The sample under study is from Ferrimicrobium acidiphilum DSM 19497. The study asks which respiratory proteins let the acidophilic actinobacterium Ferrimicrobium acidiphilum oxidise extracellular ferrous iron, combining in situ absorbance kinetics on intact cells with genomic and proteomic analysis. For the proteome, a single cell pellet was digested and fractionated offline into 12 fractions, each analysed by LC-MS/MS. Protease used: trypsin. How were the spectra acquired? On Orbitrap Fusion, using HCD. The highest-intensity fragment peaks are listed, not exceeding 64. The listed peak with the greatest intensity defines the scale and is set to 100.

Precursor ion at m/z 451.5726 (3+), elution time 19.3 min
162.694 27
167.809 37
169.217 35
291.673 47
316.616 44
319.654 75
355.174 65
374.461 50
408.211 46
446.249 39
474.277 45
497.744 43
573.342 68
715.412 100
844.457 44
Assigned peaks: [(573.34, "y5"), (715.41, "y7"), (844.46, "y8"), (408.21, "b4"), (319.65, "b6^2"), (355.17, "b7^2"), (497.74, "b10^2")]
What it could be:
1. RGGHTEAAVDLAR, 99%
Molecular formula: C55H93N21O19
Error: +0.2 ppm
Explained intensity: 58%
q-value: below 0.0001
Source protein: Riboflavin biosynthesis protein RibBA (ribBA, A0A0D8FSS6)
Protein positions: 140-152
Protein's organism: Ferrimicrobium acidiphilum